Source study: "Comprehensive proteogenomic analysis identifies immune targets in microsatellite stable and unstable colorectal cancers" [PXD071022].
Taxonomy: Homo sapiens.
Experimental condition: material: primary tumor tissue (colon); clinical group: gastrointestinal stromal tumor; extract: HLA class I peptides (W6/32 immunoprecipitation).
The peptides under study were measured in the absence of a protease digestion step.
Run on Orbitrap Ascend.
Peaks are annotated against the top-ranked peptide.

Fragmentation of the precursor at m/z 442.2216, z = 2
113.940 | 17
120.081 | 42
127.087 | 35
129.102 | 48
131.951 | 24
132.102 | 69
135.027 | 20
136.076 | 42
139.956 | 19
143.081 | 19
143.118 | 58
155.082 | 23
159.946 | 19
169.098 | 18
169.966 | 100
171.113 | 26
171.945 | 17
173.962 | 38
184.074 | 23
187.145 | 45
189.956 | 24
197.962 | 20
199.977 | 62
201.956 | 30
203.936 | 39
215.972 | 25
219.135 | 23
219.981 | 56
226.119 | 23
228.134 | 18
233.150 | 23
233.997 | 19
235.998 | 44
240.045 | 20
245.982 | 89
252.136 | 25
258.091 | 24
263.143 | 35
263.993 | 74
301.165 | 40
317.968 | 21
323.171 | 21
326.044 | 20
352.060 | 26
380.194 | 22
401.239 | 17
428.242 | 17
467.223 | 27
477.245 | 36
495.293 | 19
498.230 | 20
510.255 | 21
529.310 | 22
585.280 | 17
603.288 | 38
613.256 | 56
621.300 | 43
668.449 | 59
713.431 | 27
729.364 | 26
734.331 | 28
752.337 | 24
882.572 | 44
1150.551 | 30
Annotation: 132.102 [y1+], 263.143 [y2+], 729.364 [y7+], 155.082 [b2+], 252.136 [b3+], 477.245 [b5+], 621.300 [b7+], 752.337 [b8+], 603.288 [b7-H2O+], 734.331 [b8-H2O+], 127.087 [a2+]
Rank 1: GPPPQGSML
ID confidence: confident, 99%
Not ruled out: none
Formula: C38H62N10O12S | Precursor error: +1.9 ppm | Cleavages seen: 5 of 8 | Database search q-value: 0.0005 | From protein: pre-mRNA 3' end processing protein WDR33 (WDR33, Q9C0J8) | Species: Homo sapiens | Residues whose order the peaks leave open: G1-P2, P4-Q5, G6-S7